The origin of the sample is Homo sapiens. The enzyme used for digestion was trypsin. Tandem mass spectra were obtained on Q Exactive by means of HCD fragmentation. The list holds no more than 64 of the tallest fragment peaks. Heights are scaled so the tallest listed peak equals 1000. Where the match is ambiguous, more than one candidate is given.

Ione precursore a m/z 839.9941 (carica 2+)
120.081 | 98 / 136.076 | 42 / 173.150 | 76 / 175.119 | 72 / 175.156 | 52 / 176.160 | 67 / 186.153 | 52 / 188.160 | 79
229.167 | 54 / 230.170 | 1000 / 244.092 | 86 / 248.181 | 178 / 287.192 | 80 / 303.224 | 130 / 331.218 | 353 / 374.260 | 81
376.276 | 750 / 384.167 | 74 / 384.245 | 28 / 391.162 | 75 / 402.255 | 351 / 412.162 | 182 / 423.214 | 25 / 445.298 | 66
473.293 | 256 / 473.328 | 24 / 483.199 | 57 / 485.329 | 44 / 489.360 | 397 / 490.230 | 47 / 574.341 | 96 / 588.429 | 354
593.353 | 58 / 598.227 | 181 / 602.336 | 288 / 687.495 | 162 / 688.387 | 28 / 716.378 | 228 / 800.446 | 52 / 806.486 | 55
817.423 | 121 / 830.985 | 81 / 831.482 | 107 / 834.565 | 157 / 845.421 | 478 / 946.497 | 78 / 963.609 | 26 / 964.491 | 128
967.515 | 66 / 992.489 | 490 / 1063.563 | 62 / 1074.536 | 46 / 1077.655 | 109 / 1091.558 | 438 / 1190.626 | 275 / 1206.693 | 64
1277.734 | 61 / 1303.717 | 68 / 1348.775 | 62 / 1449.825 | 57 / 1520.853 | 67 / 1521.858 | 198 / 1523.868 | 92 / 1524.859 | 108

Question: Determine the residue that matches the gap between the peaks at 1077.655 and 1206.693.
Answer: The spacing of 129.038 matches glutamate (E), whose residue mass is 129.043.

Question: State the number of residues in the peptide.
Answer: Length: 11 residues.

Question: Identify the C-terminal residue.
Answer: Lysine [K].

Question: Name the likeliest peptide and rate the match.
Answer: {"[TMT6plex]-TAAENEFVVLK[TMT6plex]": "99%"}

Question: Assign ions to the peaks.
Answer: imm F 120.08, intact tag 230.17, int EN 244.09, a1 303.22, b1 331.22, a2 374.26, y1 376.28, b2-H2O 384.25, int NEF 391.16, b2 402.26, a3 445.30, b3 473.29, y2 489.36, int NEFV 490.23, a4 574.34, y3 588.43, b4 602.34, y4 687.50, a5 688.39, b5 716.38, a6 817.42, precursor-H2O^2 830.99, precursor-NH3^2 831.48, y5 834.57, b6 845.42, y6 963.61, a7 964.49, b7 992.49, a8 1063.56, b8-NH3 1074.54, y7 1077.66, b8 1091.56, b9 1190.63, y8 1206.69, y9 1277.73, b10 1303.72, y10 1348.78